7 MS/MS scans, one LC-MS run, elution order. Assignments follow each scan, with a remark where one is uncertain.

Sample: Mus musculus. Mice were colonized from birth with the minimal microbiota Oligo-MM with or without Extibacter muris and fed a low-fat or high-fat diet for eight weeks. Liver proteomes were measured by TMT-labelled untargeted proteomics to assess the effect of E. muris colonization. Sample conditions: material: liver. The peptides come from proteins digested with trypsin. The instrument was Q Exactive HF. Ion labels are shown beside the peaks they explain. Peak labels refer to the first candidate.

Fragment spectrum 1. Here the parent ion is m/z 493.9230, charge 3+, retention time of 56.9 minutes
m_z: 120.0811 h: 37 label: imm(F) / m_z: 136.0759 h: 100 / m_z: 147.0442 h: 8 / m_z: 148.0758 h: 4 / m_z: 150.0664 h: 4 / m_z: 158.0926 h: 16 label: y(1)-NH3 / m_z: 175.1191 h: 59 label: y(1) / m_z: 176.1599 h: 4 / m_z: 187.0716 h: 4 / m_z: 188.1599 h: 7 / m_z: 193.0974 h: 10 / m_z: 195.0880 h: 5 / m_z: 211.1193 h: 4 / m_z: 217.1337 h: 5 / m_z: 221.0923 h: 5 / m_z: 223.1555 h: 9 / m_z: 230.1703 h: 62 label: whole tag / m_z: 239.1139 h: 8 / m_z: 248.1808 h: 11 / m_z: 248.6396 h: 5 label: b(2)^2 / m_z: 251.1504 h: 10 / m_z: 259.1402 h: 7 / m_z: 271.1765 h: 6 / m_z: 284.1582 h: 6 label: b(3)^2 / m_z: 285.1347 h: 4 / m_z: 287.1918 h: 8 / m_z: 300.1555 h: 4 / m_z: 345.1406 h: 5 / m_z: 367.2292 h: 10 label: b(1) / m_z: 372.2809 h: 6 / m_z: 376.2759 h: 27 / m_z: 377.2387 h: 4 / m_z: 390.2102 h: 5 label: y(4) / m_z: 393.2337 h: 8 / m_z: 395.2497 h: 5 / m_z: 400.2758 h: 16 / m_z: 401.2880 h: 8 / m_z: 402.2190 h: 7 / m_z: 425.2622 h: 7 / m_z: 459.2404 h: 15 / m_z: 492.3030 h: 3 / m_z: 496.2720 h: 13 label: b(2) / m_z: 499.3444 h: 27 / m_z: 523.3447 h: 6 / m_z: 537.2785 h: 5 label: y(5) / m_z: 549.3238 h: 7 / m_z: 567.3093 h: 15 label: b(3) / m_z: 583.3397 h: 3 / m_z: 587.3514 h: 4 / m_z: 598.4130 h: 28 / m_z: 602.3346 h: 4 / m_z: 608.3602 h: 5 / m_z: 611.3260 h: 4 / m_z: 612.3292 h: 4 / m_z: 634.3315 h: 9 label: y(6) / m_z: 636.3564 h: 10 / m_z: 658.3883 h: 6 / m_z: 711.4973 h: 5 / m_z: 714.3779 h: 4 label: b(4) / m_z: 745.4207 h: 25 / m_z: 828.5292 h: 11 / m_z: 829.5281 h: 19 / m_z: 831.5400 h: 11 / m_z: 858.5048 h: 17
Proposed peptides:
1. (tmt)-HEAFMPFSAGR as its M+1 isotope, 90%
Calculated monoisotopic mass: 1477.7339 Da | Bond coverage: 8 of 10 | Species: Mus musculus

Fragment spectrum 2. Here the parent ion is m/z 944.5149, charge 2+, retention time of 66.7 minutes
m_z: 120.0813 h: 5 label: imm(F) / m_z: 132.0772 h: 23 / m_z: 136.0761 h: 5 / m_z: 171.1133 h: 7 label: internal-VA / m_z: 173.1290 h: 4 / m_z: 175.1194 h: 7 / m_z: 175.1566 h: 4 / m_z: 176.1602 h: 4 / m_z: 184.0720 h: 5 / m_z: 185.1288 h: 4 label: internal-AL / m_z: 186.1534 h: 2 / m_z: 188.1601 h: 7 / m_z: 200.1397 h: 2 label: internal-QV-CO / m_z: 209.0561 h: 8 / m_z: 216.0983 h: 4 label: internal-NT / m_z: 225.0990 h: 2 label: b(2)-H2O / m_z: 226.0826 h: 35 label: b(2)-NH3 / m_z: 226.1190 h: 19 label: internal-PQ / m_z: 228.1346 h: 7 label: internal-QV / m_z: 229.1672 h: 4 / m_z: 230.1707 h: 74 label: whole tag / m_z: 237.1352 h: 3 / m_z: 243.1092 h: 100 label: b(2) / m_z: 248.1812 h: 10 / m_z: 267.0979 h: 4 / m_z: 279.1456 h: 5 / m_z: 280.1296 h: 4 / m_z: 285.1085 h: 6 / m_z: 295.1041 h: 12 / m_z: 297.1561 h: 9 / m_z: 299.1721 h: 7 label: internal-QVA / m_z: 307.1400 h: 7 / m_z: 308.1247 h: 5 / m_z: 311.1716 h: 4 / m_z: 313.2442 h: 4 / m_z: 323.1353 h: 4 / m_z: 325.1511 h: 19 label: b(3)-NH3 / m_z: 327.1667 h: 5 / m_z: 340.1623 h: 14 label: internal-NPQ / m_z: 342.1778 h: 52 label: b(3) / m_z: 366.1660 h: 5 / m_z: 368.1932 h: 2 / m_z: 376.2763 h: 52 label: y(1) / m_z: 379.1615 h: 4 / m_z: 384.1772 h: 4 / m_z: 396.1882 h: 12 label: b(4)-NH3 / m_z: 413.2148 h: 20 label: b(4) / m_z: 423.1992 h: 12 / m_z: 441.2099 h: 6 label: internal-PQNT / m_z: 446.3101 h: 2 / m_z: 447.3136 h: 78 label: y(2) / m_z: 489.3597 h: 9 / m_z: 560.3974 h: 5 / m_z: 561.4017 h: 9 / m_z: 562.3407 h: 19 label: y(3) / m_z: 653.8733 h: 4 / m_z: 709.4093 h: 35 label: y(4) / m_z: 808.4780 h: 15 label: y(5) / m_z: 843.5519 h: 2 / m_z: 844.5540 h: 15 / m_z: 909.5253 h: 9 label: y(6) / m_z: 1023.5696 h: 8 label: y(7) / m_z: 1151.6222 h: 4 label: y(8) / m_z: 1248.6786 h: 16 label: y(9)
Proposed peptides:
1. NQVALNPQNTVFDAK(tmt), 99%
Calculated monoisotopic mass: 1887.0053 Da | Bond coverage: 12 of 14

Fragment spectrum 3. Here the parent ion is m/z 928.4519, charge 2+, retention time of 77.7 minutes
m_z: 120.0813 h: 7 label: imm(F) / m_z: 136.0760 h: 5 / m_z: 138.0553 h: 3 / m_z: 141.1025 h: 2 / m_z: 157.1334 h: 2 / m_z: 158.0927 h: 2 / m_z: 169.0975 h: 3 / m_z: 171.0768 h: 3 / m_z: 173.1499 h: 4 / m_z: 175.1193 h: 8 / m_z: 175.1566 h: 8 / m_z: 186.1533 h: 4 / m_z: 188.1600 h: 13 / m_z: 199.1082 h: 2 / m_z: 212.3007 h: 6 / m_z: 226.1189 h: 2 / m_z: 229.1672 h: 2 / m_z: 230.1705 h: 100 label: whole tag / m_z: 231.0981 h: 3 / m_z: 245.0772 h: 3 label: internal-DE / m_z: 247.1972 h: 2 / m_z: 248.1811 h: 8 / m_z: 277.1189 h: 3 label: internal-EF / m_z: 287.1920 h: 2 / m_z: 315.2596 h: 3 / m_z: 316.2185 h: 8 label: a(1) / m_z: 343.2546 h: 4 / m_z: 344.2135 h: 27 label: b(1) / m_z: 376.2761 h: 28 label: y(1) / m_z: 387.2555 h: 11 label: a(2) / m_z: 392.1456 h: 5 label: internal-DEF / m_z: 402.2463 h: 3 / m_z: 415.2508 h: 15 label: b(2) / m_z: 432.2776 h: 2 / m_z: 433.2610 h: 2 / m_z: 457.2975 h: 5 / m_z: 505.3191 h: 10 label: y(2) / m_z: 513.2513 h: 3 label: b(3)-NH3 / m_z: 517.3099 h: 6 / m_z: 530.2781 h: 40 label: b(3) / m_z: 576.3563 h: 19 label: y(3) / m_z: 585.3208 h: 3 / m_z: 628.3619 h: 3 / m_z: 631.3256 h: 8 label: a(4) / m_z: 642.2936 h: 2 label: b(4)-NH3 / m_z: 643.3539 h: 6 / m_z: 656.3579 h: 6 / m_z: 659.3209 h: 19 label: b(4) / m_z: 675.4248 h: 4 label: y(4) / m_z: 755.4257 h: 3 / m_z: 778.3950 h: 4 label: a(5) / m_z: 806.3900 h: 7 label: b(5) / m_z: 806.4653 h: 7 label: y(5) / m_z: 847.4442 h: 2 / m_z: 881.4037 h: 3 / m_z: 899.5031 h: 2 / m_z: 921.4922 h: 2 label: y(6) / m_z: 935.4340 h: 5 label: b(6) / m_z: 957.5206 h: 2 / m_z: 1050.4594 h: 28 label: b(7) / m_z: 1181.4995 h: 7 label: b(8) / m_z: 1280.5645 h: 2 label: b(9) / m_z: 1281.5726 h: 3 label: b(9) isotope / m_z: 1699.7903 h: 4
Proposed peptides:
1. (tmt)-NADEFEDMVAEK(tmt), 90%
Calculated monoisotopic mass: 1854.9075 Da | Bond coverage: 11 of 11

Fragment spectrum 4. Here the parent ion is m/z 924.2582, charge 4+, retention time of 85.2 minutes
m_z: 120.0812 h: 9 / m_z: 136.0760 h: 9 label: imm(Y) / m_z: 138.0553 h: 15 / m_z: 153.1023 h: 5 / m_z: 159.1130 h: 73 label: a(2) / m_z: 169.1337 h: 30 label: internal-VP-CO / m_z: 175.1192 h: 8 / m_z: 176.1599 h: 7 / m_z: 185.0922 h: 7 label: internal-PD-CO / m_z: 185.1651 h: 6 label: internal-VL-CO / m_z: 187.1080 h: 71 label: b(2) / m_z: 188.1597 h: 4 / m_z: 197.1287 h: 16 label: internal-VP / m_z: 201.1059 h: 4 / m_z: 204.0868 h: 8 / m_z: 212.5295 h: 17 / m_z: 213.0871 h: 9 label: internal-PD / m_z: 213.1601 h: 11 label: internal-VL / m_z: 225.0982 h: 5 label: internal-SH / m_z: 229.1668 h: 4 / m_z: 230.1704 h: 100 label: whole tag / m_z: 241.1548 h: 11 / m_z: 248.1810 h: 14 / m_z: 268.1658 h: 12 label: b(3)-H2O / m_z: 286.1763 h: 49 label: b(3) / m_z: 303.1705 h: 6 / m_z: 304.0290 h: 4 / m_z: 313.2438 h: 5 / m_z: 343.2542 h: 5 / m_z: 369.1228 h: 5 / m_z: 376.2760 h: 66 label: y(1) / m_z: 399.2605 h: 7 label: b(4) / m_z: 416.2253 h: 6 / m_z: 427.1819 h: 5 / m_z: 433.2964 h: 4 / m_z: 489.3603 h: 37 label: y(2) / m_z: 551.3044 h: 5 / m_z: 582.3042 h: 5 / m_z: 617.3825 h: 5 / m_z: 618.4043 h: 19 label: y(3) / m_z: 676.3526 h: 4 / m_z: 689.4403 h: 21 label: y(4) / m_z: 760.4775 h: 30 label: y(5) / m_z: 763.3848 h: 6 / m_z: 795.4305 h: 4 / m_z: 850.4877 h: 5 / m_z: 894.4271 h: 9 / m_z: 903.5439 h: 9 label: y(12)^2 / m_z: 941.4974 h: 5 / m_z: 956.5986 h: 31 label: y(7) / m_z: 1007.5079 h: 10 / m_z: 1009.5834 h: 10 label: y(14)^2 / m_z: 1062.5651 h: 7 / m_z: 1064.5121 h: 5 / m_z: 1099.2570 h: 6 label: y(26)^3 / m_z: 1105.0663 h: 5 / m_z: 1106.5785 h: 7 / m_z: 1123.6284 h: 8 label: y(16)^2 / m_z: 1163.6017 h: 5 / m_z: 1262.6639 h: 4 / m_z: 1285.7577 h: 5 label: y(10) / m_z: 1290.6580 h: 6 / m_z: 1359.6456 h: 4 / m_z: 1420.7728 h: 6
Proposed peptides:
1. SVVLMSHLGRPDGVPMPDK(tmt)YSLEPVAAELK(tmt), 90%
Calculated monoisotopic mass: 3693.0040 Da | Bond coverage: 13 of 29 | Species: Mus musculus

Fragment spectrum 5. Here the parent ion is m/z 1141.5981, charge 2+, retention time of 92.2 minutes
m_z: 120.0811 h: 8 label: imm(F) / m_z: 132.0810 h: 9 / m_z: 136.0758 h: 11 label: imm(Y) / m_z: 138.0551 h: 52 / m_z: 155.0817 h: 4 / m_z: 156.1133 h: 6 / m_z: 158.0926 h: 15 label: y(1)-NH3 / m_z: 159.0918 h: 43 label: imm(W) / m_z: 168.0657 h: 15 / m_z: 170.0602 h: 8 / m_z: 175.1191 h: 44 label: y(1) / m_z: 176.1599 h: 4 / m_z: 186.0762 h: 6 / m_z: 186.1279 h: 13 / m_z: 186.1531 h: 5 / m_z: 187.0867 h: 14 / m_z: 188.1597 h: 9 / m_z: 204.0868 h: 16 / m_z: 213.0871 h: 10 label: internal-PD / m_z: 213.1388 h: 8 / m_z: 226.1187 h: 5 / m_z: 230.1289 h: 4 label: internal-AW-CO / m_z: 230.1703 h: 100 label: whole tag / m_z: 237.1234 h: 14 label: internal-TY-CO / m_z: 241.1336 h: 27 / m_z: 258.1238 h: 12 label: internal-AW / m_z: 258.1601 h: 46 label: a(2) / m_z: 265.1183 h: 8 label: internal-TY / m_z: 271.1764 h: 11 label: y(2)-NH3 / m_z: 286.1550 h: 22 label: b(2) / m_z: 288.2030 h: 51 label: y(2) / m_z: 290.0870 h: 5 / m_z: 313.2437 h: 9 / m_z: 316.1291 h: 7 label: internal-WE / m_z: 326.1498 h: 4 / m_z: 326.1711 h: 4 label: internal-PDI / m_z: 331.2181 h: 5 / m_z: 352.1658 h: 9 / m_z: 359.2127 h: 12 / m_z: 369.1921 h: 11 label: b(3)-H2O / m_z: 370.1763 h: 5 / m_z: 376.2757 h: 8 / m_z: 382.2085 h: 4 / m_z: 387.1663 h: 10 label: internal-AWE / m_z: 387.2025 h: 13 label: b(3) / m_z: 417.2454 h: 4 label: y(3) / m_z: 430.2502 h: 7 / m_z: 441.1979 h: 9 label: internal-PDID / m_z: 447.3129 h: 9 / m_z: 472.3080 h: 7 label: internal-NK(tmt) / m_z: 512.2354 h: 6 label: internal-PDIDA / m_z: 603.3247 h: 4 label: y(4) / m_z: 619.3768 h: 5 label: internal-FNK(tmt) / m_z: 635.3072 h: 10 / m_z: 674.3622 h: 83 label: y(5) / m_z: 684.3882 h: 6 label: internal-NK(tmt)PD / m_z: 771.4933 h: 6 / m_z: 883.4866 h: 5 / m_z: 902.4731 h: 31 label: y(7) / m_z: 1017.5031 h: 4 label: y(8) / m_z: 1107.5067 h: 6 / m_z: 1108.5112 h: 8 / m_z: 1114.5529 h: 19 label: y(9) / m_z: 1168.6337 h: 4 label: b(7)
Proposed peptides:
1. WVTYFNK(tmt)PDIDAWELR, 99%
Calculated monoisotopic mass: 2281.1734 Da | Bond coverage: 10 of 15 | Species: Mus musculus

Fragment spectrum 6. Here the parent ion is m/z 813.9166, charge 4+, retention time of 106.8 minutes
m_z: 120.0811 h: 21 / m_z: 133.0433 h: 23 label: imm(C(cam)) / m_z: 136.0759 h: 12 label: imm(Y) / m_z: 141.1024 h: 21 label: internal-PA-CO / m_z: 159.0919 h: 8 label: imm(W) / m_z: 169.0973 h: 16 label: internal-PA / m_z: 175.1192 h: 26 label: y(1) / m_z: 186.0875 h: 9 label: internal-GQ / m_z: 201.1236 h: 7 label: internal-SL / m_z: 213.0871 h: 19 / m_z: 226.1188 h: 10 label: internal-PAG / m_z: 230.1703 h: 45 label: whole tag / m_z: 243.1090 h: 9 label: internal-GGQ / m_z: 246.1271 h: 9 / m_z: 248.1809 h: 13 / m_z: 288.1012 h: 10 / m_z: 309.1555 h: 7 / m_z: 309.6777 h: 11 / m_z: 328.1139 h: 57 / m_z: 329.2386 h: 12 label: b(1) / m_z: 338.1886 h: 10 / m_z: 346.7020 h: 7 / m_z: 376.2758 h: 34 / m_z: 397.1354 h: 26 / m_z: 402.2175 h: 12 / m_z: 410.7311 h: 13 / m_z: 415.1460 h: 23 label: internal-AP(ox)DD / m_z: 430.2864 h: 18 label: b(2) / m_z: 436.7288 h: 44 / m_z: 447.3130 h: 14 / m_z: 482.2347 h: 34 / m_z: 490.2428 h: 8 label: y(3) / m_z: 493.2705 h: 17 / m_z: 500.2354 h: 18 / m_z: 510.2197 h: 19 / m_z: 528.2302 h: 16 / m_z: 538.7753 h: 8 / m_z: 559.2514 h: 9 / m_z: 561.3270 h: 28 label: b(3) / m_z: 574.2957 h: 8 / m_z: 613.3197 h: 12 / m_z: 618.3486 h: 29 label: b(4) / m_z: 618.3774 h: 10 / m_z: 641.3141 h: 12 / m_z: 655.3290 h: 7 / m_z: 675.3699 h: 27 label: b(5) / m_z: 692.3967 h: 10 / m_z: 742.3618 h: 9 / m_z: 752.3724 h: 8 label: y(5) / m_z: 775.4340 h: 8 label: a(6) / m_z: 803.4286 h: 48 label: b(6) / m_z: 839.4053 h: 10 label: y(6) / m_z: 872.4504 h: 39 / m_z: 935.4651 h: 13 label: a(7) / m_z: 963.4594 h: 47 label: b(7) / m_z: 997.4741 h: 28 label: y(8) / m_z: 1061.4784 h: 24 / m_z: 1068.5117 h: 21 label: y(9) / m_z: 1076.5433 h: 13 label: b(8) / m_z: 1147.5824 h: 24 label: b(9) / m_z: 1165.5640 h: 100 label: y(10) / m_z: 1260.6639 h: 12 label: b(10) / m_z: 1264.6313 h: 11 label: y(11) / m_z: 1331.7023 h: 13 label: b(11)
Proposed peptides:
1. (tmt)-VTMGGQC(cam)IALAP(ox)DDSLLVPAGTSYVWER as its M+1 isotope, 98%
Calculated monoisotopic mass: 3250.6205 Da | Bond coverage: 19 of 27 | Species: Mus musculus

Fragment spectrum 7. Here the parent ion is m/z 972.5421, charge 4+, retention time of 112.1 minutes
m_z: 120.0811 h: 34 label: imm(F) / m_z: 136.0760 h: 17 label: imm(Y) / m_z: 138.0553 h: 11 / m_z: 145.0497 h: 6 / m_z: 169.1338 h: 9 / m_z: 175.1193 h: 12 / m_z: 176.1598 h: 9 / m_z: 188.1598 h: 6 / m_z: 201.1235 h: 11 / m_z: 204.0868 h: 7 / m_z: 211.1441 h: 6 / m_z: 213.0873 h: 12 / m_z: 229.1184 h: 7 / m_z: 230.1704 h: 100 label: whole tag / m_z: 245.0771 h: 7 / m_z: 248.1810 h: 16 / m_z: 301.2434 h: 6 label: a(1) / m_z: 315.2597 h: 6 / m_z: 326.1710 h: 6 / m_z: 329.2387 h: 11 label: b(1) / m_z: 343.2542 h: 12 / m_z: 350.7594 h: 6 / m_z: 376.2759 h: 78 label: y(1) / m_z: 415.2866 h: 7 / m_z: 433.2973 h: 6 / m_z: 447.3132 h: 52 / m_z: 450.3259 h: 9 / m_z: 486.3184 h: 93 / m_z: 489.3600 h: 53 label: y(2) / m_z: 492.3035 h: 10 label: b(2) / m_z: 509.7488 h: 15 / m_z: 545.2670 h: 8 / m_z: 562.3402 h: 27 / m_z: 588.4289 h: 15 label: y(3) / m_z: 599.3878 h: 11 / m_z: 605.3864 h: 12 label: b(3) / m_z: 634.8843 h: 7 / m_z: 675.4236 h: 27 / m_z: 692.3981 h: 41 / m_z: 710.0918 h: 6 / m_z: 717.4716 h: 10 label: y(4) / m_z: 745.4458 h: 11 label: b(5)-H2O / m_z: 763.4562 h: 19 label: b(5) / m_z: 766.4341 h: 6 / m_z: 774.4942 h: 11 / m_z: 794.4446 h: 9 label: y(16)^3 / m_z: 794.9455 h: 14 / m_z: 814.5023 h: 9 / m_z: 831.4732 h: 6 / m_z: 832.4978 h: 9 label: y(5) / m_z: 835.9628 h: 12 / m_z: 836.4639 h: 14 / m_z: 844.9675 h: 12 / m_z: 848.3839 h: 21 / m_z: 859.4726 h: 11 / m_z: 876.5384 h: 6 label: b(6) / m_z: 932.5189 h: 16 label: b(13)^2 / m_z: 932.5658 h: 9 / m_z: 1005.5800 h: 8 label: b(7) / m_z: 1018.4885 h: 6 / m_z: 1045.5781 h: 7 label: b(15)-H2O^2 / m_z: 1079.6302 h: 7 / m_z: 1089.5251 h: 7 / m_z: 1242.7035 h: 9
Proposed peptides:
1. (tmt)-VYLASLETLDN(deam)GK(tmt)PFQESYVLDLDEVIK(tmt), 50%
2. (tmt)-VYLASLETLDNGK(tmt)PFQESYVLDLDEVIK(tmt) as its M+1 isotope, 40%
Either deamidation, or the instrument picked a heavier isotope.
Species: Mus musculus